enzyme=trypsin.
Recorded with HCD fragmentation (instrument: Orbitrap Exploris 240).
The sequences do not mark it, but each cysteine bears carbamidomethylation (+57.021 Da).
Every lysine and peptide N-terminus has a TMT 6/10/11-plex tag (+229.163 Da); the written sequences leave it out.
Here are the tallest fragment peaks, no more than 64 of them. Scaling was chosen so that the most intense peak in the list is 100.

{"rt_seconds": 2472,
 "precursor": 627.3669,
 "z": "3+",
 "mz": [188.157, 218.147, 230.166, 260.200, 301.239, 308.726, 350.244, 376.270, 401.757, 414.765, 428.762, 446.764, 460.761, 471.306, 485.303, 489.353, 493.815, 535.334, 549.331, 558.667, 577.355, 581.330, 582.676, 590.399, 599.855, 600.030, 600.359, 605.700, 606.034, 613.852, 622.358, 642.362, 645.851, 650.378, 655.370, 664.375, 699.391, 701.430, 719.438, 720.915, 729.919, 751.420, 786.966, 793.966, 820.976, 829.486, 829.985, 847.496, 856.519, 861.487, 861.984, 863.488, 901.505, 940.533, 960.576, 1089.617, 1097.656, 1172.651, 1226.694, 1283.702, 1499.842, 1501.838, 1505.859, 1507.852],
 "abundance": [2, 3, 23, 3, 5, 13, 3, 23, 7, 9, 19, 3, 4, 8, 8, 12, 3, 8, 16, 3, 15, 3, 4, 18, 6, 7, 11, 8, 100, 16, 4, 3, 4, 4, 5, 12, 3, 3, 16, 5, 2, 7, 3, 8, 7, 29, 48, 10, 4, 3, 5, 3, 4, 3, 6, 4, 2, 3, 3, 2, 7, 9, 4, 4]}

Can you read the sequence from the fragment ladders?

The precursor sits at m/z 627.3669 with charge 3+, so the neutral mass is 1879.079 Da.

From the C-terminus, the y series, with water plus one proton (19.018) as its origin:
y1 376.270: +357.252 = K(+229.16)
y2 489.353: +113.083 = L/I
y3 590.399: +101.046 = T
y4 719.438: +129.039 = E
y5 847.496: +128.058 = Q
y6 960.576: +113.080 = L/I
y7 1089.617: +129.041 = E
Remainder from the last y ion to MH+: 790.47 = an unresolved gap

What the steps support is [790.47]ELQETLK; they leave the rest open. L stands for leucine or isoleucine, which have the same mass.

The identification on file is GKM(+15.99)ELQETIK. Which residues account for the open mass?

The gap of 790.47 is (+229.16)-GK(+229.16)M(+15.99), calculated 790.478.
Calculated mass 1879.106 Da; observed 1879.079 Da.

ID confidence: near certain, 99%
Explained peaks: 230.166: intact tag; 376.270: y1; 460.761: b4^2; 489.353: y2; 581.330: b6^2; 590.399: y3; 606.034: prec-CH4SO^3; 645.851: b7^2; 701.430: y4-H2O; 719.438: y4; 829.486: y5-H2O; 847.496: y5; 856.519: b4-CH4SO; 960.576: y6; 1089.617: y7; 1097.656: b6-CH4SO; 1172.651: y8-CH4SO; 1226.694: b7-CH4SO